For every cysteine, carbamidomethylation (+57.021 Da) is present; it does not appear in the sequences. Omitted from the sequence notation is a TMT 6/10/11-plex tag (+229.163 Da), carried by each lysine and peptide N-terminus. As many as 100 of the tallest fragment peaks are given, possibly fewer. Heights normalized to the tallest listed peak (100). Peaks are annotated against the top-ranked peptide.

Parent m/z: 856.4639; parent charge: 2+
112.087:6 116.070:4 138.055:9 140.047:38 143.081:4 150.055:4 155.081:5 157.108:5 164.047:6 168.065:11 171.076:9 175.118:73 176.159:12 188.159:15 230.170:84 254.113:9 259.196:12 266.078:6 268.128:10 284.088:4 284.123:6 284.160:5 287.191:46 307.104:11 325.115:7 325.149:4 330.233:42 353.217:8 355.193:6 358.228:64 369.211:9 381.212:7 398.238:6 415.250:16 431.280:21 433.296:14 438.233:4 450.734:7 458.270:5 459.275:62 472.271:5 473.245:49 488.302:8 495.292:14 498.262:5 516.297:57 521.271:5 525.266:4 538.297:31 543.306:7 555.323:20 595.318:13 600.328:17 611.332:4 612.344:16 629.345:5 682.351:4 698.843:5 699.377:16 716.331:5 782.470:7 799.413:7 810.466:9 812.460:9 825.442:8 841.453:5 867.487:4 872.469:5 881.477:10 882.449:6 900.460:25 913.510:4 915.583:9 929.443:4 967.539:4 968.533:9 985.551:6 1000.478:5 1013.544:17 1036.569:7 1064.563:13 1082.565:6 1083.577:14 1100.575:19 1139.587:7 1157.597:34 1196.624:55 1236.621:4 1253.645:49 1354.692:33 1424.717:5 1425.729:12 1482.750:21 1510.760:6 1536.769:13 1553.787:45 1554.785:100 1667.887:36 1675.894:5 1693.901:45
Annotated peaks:
y_1 +R: 175.118
y_4 +P(ox)GI: 458.270
y_5 +P: 555.323
y_6 +G: 612.344
y_7 +S: 699.377
y_8 +I: 812.460
y_9 +T: 913.510
y_11 +P(ox)G: 1083.577
y_12 +P(ox): 1196.624
y_13 +G: 1253.645
y_14 +T: 1354.692
y_15 +A: 1425.729
b_1 +G: 287.191
b_2 +A: 358.228
b_3 +T: 459.275
b_4 +G: 516.297
b_5 +P(ox): 629.345
b_7 +P(ox)G: 799.413
b_8 +T: 900.460
b_9 +I: 1013.544
b_10 +S: 1100.575
b_11 +G: 1157.597
b_14 +PP(ox)G: 1424.717
y_1-18: 157.108
y_5-17: 538.297
y_6-17: 595.318
y_7-17: 682.351
b_5-18: 611.332
b_8-18: 882.449
b_10-18: 1082.565
b_11-18: 1139.587
a_1: 259.196
a_2: 330.233
a_3: 431.280
a_4: 488.302
a_8: 872.469
a_9: 985.551
internal-GP(ox)-28: 143.081
internal-GP: 155.081
internal-GP(ox): 171.076
internal-GPP(ox): 268.128
internal-GP(ox)P(ox): 284.123
internal-P(ox)GI: 284.160
internal-GPP(ox)G: 325.149
internal-PP(ox)GI: 381.212
immonium R-17: 112.087
whole tag: 230.170
Match: GATGP(ox)P(ox)GTISGPP(ox)GIR, 0.75

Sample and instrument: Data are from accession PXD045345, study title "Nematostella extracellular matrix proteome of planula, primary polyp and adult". organism=Nematostella vectensis. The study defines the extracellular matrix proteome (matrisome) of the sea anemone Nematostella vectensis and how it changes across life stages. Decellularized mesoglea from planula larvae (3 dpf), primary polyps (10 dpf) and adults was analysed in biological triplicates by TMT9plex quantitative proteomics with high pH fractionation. The sample: material: decellularized mesoglea (extracellular matrix). Protein digestion was performed with trypsin. Measurements were performed with Q Exactive as the instrument.